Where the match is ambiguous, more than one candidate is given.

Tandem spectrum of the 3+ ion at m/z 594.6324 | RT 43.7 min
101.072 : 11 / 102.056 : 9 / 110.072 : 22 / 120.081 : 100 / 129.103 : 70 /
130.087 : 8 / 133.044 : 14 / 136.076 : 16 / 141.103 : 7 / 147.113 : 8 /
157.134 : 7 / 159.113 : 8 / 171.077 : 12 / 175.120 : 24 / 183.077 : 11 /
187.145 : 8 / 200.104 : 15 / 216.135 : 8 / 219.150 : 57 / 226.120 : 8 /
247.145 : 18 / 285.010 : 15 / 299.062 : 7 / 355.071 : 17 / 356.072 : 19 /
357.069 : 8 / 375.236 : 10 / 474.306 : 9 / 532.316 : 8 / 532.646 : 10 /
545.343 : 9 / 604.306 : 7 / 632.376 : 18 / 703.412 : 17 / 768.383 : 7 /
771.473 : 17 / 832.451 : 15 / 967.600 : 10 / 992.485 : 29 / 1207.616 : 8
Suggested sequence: FVAQESKC[+57.0215]EASAVTVR (0.99)
Modifications: carbamidomethylation on C8
Theoretical neutral mass: 1780.8778 Da
Precursor error: -1.4 ppm
Explained intensity: 57%
Bond coverage: 10 of 15
Protein: Pleckstrin homology domain-containing family M member 2 (PLEKHM2, Q8IWE5)
Labelled peaks: 120.081 is imm(F), 219.150 is a2, 992.485 is y9, 175.120 is y1, 632.376 is y6, 247.145 is b2, 703.412 is y7, 832.451 is y8, 200.104 is internal-AQ, 133.044 is imm(C(cam)), 101.072 is imm(Q), 375.236 is y3, 545.343 is y5, 102.056 is imm(E), 474.306 is y4, 216.135 is internal-SK, 1207.616 is y11, 768.383 is y14++, 604.306 is y11++

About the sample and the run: The sample was prepared from Homo sapiens. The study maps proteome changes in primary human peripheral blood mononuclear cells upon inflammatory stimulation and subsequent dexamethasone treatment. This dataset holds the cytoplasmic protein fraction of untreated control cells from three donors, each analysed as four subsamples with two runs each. Sample details: material: peripheral blood mononuclear cells; treatment: untreated control; extract: cytoplasmic proteins; method: LC-MS/MS, Q Exactive. Cleaved with trypsin. How were the ions fragmented? By HCD.